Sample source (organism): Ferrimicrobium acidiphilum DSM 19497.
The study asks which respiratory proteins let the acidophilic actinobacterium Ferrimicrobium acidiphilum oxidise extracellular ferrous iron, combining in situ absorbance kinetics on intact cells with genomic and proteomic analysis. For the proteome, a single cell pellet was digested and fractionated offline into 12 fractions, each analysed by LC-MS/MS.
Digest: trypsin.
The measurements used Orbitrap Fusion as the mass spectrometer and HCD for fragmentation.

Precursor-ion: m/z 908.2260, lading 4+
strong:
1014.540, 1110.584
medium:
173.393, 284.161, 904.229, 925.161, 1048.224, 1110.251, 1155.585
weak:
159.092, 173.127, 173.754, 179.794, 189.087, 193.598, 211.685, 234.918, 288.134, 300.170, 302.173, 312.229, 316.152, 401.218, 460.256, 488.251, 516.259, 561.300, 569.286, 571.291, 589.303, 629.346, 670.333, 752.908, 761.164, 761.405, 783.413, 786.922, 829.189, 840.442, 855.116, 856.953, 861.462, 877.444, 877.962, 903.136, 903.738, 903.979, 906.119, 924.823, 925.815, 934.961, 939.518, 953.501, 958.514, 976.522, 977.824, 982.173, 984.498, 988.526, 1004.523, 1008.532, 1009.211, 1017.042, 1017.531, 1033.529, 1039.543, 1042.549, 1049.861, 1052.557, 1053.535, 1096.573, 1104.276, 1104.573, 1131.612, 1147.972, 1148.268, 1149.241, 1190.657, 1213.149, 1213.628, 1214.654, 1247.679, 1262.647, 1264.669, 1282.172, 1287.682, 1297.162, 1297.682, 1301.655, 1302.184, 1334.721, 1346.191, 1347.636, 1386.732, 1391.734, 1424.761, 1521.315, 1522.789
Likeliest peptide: STIWTPATPLHYALATGGLREQ(deam)PEVVGITMGPHK
Chance of being right: 0.90
Formula: C164H257N43O48S | Precursor mass error: +1.0 ppm | Bond coverage: 18 of 33
Fragment matches:
1014.540  y29^3
1110.584  b21-NH3^2
1048.224  y30^3
1110.251  y31^3
904.229  p-NH3^4 13C
925.161  y26^3 13C
284.161  b3-H2O
903.979  p-NH3^4
589.303  b5
488.251  b4
840.442  y8
159.092  immonium W
571.291  b5-H2O
1386.732  y26^2
1039.543  y20^2
924.823  y26^3
302.173  b3
1346.191  b25^2
569.286  y5
1521.315  y29^2
670.333  y6
288.134  int WT
958.514  y27^3
1522.789  b29-NH3^2
976.522  b19^2
903.738  p-H2O^4
300.170  int IW
1131.612  y22^2
1213.149  y23^2
953.501  y18^2
1264.669  y12
982.173  y28^3
939.518  y9
783.413  y7
189.087  b2
460.256  a4
401.218  int TIW